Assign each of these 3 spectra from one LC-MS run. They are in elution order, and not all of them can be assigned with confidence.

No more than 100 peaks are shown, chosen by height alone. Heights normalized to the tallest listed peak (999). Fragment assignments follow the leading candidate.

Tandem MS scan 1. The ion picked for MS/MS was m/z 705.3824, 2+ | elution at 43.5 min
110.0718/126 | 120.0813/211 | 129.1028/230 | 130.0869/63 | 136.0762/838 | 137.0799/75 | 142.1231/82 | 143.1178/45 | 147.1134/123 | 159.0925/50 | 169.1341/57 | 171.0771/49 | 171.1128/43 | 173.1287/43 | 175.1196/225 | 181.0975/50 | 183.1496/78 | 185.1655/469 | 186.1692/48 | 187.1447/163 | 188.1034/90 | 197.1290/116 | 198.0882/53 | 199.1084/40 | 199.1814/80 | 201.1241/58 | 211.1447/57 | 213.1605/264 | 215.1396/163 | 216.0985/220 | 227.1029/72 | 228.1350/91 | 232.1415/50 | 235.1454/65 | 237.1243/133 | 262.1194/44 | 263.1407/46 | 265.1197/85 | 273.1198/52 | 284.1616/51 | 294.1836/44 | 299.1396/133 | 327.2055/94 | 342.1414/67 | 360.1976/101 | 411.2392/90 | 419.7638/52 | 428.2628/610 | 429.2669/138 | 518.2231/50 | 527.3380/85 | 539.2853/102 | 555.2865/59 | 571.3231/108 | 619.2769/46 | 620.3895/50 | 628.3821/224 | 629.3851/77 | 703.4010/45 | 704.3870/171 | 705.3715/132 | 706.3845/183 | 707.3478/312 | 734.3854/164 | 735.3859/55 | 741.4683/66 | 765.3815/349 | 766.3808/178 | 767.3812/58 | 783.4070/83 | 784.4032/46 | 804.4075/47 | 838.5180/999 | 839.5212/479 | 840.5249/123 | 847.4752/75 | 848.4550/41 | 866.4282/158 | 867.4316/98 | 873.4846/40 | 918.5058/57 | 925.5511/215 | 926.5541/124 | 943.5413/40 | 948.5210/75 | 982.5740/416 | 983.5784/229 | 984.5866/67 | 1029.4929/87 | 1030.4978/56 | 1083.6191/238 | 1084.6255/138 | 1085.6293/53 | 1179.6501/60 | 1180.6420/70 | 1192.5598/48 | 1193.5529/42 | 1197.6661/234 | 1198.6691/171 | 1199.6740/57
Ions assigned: -
Match: no reliable match
Neutral mass: 1408.750 Da
Several fragments fit a peptide of similar m/z: VLNTGSPITVPVGR/2 at m/z 705.41, with 175.1196 y1, 213.1605 b2, 232.1415 y2, 327.2055 b3, 428.2628 y4, 628.3821 y6, 838.5180 y8, 925.5511 y9, 982.5740 y10, 1083.6191 y11, 1197.6661 y12

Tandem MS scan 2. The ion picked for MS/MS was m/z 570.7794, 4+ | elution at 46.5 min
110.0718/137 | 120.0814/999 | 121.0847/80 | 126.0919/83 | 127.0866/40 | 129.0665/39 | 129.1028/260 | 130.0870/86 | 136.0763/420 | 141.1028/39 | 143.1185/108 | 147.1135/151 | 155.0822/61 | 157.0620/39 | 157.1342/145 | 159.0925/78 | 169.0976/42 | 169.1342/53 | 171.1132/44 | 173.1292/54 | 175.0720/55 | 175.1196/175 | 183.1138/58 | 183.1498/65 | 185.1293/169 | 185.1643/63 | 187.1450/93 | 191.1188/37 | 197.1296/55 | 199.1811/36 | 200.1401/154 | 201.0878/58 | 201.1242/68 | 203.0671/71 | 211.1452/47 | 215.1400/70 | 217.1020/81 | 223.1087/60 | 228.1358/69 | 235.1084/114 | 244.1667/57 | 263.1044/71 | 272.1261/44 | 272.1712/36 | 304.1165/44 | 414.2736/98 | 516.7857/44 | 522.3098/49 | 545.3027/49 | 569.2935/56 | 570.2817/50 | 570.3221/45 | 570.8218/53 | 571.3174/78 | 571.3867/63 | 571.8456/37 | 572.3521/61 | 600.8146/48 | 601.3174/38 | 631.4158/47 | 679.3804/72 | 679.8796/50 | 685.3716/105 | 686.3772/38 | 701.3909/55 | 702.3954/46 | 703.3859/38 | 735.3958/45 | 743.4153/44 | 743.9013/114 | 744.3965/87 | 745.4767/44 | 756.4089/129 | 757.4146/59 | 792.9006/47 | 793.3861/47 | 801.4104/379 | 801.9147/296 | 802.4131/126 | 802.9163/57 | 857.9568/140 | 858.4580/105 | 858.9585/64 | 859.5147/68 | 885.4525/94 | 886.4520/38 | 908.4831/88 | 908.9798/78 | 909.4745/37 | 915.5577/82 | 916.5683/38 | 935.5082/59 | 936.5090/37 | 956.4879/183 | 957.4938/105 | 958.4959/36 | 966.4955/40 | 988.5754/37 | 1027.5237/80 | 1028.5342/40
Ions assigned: 175.1196 y1 +R, 272.1712 y2 +P, 679.3804 y11++, 743.9013 y12++ +E, 801.4104 y13++ +D, 857.9568 y14++ +I, 908.4831 y15++ +T, 263.1044 b2 +FD, 792.9006 y13-NH3++, 235.1084 a2, 304.1165 internal-SDT, 120.0814 imm F, 121.0847 imm F M+1, 679.8796 y11++ M+1, 744.3965 y12++ M+1, 801.9147 y13++ M+1, 802.4131 y13++ M+2, 802.9163 y13++ M+3, 858.4580 y14++ M+1, 858.9585 y14++ M+2, 908.9798 y15++ M+1, 909.4745 y15++ M+2
Match: FDSDTIDETDRLEETLKPR (high, 98%)
Chemical formula: C96H154N26O38
Calculated monoisotopic mass: 2279.0917 Da
Error: -1.4 ppm
Neutral mass: 2279.088 Da
Likely interfering peptide: LAAEAYSIFR/2 at m/z 570.81, with 185.1293 b2, 522.3098 y4, 685.3716 y5, 756.4089 y6, 885.4525 y7, 956.4879 y8, 966.4955 b9, 1027.5237 y9

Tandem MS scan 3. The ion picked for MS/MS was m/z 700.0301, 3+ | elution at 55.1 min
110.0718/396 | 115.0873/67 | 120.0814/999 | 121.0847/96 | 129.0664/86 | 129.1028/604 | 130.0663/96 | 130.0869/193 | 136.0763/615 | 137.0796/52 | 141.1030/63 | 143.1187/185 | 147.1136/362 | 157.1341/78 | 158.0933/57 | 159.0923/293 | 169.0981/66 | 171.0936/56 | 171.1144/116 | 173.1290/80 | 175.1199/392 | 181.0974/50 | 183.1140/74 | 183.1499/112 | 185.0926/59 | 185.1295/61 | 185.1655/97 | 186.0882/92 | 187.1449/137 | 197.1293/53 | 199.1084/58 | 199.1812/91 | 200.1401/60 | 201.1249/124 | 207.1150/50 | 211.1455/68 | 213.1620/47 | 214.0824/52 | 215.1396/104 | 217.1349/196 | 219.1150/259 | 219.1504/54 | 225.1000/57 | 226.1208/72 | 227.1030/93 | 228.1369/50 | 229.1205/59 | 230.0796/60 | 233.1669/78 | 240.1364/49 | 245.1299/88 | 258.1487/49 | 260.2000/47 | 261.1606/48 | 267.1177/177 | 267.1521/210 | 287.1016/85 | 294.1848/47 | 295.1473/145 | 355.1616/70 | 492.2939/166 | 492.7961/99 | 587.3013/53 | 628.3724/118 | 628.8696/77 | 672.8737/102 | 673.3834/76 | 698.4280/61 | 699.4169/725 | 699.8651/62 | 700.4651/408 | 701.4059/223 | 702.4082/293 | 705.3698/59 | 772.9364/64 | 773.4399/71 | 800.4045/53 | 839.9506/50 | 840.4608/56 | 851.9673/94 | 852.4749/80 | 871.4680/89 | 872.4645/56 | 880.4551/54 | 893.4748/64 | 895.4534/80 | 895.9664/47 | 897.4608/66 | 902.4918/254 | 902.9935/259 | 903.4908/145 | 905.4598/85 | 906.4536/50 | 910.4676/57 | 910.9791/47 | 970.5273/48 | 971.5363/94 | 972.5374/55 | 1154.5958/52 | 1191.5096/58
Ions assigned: 175.1199 y1 +R, 492.2939 y9++, 672.8737 y12++ +FVD, 772.9364 y14++ +SI, 851.9673 y16++ +GT, 902.4918 y17++ +T, 158.0933 y1-NH3, 893.4748 y17-H2O++, 905.4598 b17-NH3++, 267.1177 a2, 120.0814 imm F, 136.0763 imm Y, 121.0847 imm F M+1, 137.0796 imm Y M+1, 492.7961 y9++ M+1, 773.4399 y14++ M+1, 852.4749 y16++ M+1, 902.9935 y17++ M+1, 903.4908 y17++ M+2
Match: YMTGTSIFVDGAQSLVRPR (fairly high, 85%)
Chemical formula: C92H148N26O28S
Calculated monoisotopic mass: 2097.0677 Da
Error: +0.4 ppm
Neutral mass: 2097.068 Da

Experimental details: The protease here was trypsin. Fragment ions were generated by HCD.